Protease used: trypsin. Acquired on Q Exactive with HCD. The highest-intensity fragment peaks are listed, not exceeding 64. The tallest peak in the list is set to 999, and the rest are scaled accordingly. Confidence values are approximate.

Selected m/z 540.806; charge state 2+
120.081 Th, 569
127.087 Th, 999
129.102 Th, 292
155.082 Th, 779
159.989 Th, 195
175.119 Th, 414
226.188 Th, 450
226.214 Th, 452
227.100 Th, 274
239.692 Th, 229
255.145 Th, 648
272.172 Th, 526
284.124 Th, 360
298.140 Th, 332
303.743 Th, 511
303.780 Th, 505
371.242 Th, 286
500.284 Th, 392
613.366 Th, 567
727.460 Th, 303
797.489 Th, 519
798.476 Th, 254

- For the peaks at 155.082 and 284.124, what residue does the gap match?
  The residue mass of glutamate (E) is 129.043, which matches the gap of 129.042.

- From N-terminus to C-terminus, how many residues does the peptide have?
  10 amino acid residues.

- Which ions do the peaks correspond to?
  175.12 y1 +R; 272.17 y2 +P; 371.24 y3 +V; 500.28 y4 +E; 613.37 y5 +L; 797.49 y7 +AL; 155.08 b2 +GP; 284.12 b3 +E; 255.15 y2-NH3; 127.09 a2; 298.14 int. PEA

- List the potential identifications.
  GPEALLEVPR
Chance of being right: 0.99

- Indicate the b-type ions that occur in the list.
  b2 and b3.

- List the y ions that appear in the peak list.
  y1, y2, y3, y4, y5 and y7.

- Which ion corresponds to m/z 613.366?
  m/z 613.366 = y5; the last 5 residues (LEVPR), charge 1+.